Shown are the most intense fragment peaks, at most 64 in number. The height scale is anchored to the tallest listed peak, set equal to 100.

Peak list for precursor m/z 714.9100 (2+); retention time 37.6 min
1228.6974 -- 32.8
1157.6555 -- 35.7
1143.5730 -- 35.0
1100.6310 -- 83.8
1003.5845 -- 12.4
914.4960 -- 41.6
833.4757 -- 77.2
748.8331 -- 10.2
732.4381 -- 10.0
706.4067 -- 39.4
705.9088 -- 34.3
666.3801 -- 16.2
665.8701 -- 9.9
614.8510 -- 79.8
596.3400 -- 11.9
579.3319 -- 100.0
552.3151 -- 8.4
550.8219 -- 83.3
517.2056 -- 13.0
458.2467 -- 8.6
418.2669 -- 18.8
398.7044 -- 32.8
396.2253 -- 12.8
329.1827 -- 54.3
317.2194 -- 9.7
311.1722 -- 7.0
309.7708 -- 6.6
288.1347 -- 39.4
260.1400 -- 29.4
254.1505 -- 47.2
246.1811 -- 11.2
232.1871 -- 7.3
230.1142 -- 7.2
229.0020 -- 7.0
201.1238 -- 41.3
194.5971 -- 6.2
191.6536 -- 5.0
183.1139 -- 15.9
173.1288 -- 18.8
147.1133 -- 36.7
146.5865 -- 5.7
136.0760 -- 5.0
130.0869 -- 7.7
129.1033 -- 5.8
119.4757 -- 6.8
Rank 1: VTAGPGLTNTVTAVK [99%]
Modified residues: none
Formula: C62H109N17O21
Matched intensity: 73%
Bonds covered: 9 of 14
Organism: Homo sapiens
Annotated peaks: 129.10 y1-H2O, 130.09 y1-NH3, 147.11 y1, 173.13 a2, 183.11 b2-H2O, 201.12 b2, 230.11 internal-TAG, 246.18 y2, 254.15 b3-H2O, 311.17 b4-H2O, 317.22 y3, 329.18 b4, 418.27 y4, 550.82 y11++, 579.33 y12++, 596.34 b7, 614.85 y13++, 705.91 p-H2O++, 706.41 p-H2O++ isotope, 833.48 y8, 1003.58 y10, 1100.63 y11, 1157.66 y12, 1228.70 y13

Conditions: The sample is from Homo sapiens. Ion dissociation was performed by HCD.